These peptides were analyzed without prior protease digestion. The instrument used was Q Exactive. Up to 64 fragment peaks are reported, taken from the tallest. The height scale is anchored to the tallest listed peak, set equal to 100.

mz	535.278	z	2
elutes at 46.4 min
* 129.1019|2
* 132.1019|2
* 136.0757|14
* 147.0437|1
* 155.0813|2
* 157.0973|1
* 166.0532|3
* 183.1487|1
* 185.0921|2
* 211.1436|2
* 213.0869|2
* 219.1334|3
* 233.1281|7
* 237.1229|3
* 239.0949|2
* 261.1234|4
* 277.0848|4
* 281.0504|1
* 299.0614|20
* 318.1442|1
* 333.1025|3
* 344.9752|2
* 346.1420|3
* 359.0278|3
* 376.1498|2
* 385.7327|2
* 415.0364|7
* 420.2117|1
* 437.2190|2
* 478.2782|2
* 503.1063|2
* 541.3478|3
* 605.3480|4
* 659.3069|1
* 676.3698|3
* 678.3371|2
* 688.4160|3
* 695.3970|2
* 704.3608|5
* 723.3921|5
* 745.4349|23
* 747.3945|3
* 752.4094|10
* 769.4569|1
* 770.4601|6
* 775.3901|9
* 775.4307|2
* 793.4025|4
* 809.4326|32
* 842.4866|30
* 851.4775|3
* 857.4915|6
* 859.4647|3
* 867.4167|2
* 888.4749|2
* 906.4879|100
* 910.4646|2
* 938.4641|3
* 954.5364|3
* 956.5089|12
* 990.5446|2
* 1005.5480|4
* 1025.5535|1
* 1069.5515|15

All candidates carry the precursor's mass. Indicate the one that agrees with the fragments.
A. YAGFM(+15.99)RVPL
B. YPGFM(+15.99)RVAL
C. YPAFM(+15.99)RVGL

B. b and y ions with a match: 3 for A, 9 for B and 5 for C.

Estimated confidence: very strong
Explained peaks: 132.1019 y1, 605.3480 y5, 752.4094 y6, 809.4326 y7, 906.4879 y8, 261.1234 b2, 318.1442 b3, 867.4167 b7, 938.4641 b8, 541.3478 y5-64, 688.4160 y6-64, 745.4349 y7-64, 842.4866 y8-64, 233.1281 a2, 910.4646 a8, 1069.5515 parent, 155.0813 internal PG, 136.0757 Y immonium